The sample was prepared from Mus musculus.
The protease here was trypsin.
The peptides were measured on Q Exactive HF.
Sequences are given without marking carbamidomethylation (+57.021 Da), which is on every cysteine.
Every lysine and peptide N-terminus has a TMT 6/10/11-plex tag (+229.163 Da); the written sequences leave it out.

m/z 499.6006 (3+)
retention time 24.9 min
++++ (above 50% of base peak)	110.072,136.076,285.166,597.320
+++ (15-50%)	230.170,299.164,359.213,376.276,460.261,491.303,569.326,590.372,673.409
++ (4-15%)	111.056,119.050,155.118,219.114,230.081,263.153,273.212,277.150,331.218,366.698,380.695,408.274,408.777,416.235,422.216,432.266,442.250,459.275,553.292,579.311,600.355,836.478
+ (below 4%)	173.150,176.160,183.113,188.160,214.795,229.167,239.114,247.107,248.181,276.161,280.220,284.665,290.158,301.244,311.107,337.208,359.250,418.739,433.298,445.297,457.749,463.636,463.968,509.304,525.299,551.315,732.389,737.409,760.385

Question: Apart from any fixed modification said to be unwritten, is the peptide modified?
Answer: Yes. On the peptide: oxidation on M5.

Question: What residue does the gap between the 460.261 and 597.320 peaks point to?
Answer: The gap is 137.059, which matches histidine (H), residue mass 137.059.

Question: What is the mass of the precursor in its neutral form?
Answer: With 1.00728 as the proton mass, (m/z − 1.00728) × 3 = 1495.780 Da.

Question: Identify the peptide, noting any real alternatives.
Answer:
  ETHYM(+15.99)VDK (0.99)

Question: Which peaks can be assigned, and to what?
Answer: 110.07: immonium H; 136.08: immonium Y; 230.17: whole tag; 239.11: int TH; 290.16: b3-H2O++; 299.16: b3++; 311.11: int YM(+15.99); 331.22: a1; 359.21: b1; 359.25: y1-NH3; 376.28: y1; 380.70: b4++; 432.27: a2; 442.25: b2-H2O; 460.26: b2; 491.30: y2; 569.33: a3; 579.31: b3-H2O; 590.37: y3; 597.32: b3; 673.41: y4-CH4SO; 732.39: a4; 737.41: y4; 760.39: b4; 836.48: y5-CH4SO

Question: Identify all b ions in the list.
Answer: b1, b2, b3 and b4.

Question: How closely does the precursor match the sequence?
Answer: Against the calculated m/z of 499.5988, the error is +3.5 ppm.